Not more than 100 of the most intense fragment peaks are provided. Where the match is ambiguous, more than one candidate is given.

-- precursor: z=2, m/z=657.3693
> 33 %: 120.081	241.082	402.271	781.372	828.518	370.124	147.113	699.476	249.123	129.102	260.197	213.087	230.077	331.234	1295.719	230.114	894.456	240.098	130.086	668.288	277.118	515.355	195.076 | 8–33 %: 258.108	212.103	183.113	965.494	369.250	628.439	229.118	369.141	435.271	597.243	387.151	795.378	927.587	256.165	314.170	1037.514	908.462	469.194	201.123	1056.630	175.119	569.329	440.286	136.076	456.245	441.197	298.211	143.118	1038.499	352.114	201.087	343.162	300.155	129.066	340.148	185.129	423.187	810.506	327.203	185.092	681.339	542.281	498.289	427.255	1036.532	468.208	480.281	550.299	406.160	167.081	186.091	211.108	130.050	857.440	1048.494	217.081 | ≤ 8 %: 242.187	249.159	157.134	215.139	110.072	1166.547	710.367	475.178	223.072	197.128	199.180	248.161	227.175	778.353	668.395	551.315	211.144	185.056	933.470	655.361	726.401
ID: QEEVEALIAALK
Reliability: 99%
Also possible: none close
PTMs: none | Chemical formula: C58H100N14O20 | Monoisotopic mass: 1312.7238 Da | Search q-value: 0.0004
Identified fragments:
ion	m/z
y(1)-H2O	129.102
y(1)-NH3	130.086
y(1)	147.113
int. AL-CO	157.134
int. AL	185.129
int. LI-CO	199.180
int. EA	201.087
int. EV-CO	201.123
int. EV-H2O	211.108
int. LI	227.175
int. EV	229.118
a(2)	230.114
b(2)-H2O	240.098
b(2)-NH3	241.082
y(2)-H2O	242.187
int. IAA	256.165
b(2)	258.108
y(2)	260.197
int. ALI	298.211
int. VEA	300.155
int. EAL	314.170
y(3)	331.234
b(3)-H2O	369.141
int. ALIA	369.250
b(3)-NH3	370.124
b(3)	387.151
y(4)	402.271
int. EALI	427.255
b(4)-H2O	468.208
b(4)-NH3	469.194
y(5)	515.355
y(6)	628.439
b(6)-H2O	668.288
y(7)	699.476
b(7)-H2O	781.372
y(8)-H2O	810.506
y(8)	828.518
b(8)-H2O	894.456
y(9)	927.587
b(9)-H2O	965.494
b(10)-H2O	1036.532
b(10)-NH3	1037.514
y(10)	1056.630

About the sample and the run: Species listed for the study: Spodoptera frugiperda and Trichoplusia ni. Recorded for this sample: strain: Sf21; material: cells; extract: tryptic peptides, high pH reversed-phase prefractionated; method: MaxQuant Andromeda peak list, HCD FTMS. Proteins were digested with trypsin. These are deconvoluted peaks, so an ion of higher charge, the precursor included, can appear at its 1+ m/z.